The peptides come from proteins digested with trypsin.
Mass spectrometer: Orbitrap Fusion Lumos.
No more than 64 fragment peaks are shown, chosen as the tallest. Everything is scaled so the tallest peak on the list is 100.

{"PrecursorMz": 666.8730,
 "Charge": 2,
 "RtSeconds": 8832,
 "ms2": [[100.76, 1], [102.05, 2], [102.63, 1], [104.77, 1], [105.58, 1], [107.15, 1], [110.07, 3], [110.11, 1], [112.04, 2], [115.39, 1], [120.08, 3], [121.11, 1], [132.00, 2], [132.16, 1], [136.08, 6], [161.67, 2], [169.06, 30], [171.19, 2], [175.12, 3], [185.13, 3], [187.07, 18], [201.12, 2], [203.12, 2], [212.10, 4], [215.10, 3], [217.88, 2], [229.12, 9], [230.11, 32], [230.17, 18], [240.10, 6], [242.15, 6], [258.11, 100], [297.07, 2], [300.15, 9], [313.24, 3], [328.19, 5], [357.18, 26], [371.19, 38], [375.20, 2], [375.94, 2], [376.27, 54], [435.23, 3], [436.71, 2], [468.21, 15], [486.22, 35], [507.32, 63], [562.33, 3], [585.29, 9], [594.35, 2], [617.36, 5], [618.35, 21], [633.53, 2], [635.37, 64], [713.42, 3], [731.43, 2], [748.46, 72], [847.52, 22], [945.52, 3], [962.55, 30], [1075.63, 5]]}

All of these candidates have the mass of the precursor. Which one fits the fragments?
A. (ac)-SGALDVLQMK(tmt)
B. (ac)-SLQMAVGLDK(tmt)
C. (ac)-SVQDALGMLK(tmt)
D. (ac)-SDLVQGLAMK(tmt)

Option A. Matched ions (b and y): 12 for A, 3 for B, 3 for C and 4 for D.

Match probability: 99%
Fragment matches: b3 258.11, y4 748.46, y3 635.37, y2 507.32, y1 376.27, b4 371.19, b5 486.22, a3 230.11, y6 962.55, b2-18 169.06, int GALD 357.18, y5 847.52, y3-17 618.35, tag ion 230.17, b2 187.07, b5-18 468.21, int ALD 300.15, b6 585.29, int LD 229.12, int LQ 242.15, b3-18 240.10, int LDV 328.19, y3-18 617.36, y7 1075.63, int DV 215.10, y6-17 945.52, int AL 185.13, y4-17 731.43, int LD-28 201.12, a1 102.05